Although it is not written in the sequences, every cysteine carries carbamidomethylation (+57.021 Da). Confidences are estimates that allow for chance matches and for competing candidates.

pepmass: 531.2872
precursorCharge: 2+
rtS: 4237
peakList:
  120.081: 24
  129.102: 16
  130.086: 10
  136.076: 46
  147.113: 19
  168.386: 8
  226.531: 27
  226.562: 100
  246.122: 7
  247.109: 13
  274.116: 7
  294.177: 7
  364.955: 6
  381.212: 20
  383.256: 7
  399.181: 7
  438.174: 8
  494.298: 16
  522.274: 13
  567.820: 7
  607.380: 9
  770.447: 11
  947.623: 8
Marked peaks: {"147.113": "y1", "294.177": "y2", "381.212": "y3", "494.298": "y4", "607.380": "y5", "770.447": "y6", "129.102": "y1-H2O", "130.086": "y1-NH3", "274.116": "b2-H2O", "120.081": "imm(F)", "136.076": "imm(Y)"}
Matches:
#1 QYYLISFK, 99%
Modifications: none | Molecular formula: C53H76N10O13 | Monoisotopic mass: 1060.5593 Da | Precursor mass error: +0.5 ppm | Explained intensity: 47% | Backbone bonds with an ion: 6 of 7 | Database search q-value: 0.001 | Source protein: Carbohydrate-binding protein CenC (ENT78_09725, A0A7V4KF06) | Protein positions: 118-125 | Residues the ladder does not order: Q1-Y2

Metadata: Proteins were cut into peptides with trypsin. The spectra were recorded on Orbitrap Exploris 480.